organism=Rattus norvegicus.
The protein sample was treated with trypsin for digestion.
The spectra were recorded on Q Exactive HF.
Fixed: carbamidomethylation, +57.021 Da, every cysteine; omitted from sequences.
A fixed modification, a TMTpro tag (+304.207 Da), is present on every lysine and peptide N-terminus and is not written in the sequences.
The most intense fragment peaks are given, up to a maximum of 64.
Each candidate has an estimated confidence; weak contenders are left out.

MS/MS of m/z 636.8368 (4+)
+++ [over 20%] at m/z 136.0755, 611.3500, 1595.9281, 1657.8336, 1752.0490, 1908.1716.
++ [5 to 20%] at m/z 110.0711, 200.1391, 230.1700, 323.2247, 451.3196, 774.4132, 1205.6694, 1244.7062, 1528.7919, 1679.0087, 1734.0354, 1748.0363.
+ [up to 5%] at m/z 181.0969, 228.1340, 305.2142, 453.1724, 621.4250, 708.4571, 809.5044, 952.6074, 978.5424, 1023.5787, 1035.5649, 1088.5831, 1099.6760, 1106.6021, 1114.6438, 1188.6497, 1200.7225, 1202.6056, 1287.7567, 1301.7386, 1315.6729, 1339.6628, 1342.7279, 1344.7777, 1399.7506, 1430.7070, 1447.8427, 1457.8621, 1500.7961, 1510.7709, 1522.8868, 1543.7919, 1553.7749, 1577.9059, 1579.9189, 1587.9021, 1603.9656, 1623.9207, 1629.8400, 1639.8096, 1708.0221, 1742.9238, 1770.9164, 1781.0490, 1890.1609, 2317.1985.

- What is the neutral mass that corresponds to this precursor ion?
  The calculation (m/z − 1.00728) × 4 returns 2543.318 Da.

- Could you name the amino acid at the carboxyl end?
  That is lysine (K).

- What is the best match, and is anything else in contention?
  1. NLDSTTVAVHGEEIYCK - 0.99

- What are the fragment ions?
  Imm-H (110.0711); Imm-Y (136.0755); whole tag (305.2142); y1 (451.3196); HGEE internal (453.1724); y2 (611.3500); y3 (774.4132); b7 (1035.5649); b8-H2O (1088.5831); b8 (1106.6021); b9-NH3 (1188.6497); y7 (1202.6056); b9 (1205.6694); y8 (1339.6628); b10 (1342.7279); b11 (1399.7506); a12 (1500.7961); b12-H2O (1510.7709); b12 (1528.7919); a13 (1629.8400); b13-H2O (1639.8096); b13 (1657.8336); a14 (1742.9238); b14 (1770.9164)